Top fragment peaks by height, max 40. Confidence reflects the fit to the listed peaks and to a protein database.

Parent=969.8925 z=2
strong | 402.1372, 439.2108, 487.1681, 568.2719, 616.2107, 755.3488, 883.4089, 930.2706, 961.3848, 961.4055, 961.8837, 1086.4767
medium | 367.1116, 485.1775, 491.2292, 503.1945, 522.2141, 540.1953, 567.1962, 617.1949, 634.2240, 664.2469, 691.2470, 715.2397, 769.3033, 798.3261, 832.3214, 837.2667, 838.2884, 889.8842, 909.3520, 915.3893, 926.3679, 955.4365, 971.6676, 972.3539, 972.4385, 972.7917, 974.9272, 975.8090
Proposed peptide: C[+57.0215]PGSTMGYMAQSTQYEK (confident)
Modifications: carbamidomethylation on C1 | Formula: C80H123N21O29S3 | Monoisotopic mass: 1937.7958 Da | Error: -13.1 ppm | Intensity explained: 46% | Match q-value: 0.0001 | Specificity: one end was not made by the enzyme | Order not shown by the fragments: P2-S4, Y8-A10, S12-Q14, Y15-K17
Peak identities:
b6-H2O	616.2107
y6	755.3488
y3	439.2108
y7	883.4089
precursor-NH3++ iso1	961.8837
b4	402.1372
precursor-NH3++	961.3848
b6	634.2240
b5-H2O	485.1775
internal TQYE	522.2141
b7	691.2470
b5	503.1945
y16++	889.8842

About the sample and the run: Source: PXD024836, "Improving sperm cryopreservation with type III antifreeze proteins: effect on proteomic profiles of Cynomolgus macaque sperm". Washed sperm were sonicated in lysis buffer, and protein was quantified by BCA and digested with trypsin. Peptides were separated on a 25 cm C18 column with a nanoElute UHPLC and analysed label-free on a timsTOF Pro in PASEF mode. The sample: organism: Macaca fascicularis; material: sperm. Digestion was done with trypsin. The spectra were recorded on timsTOF Pro.